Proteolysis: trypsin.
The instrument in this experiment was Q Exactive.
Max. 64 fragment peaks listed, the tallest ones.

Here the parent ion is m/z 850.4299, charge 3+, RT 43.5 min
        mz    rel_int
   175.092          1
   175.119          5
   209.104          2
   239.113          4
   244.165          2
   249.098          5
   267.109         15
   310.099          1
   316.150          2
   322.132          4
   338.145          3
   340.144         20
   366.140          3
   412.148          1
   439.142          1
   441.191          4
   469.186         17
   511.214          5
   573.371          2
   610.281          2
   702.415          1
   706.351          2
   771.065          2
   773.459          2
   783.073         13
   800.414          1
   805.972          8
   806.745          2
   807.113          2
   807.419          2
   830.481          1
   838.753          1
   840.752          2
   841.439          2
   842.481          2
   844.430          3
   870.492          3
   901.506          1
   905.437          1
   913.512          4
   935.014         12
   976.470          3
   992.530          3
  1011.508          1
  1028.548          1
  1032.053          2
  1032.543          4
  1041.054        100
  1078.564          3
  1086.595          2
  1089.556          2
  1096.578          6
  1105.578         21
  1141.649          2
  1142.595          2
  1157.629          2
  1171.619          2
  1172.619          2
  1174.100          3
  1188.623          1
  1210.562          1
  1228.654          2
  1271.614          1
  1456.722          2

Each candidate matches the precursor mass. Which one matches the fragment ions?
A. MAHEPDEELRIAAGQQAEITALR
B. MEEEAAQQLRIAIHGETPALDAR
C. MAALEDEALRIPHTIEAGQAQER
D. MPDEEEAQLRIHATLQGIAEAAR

A - MAHEPDEELRIAAGQQAEITALR.

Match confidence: 0.99
Fragment assignments:
* 1041.05 = y19++
* 1105.58 = y20++
* 340.14 = b3
* 469.19 = b4
* 267.11 = internal HE
* 783.07 = y21+++
* 935.01 = y17++
* 805.97 = y15++
* 1096.58 = y20-H2O++
* 175.12 = y1
* 249.10 = internal HE-H2O
* 441.19 = a4
* 239.11 = internal HE-CO
* 322.13 = b3-H2O
* 1032.54 = y19-NH3++
* 1174.10 = y21++
* 338.15 = internal AHE
* 992.53 = y18++
* 844.43 = prec-H2O+++
* 870.49 = y16++
* 209.10 = internal AH
* 1086.60 = y10
* 573.37 = y5
* 773.46 = y7
* 1157.63 = y11
* 1032.05 = y19-H2O++
* 1228.65 = y12
* 901.51 = y8
* 702.42 = y6
* 175.09 = a2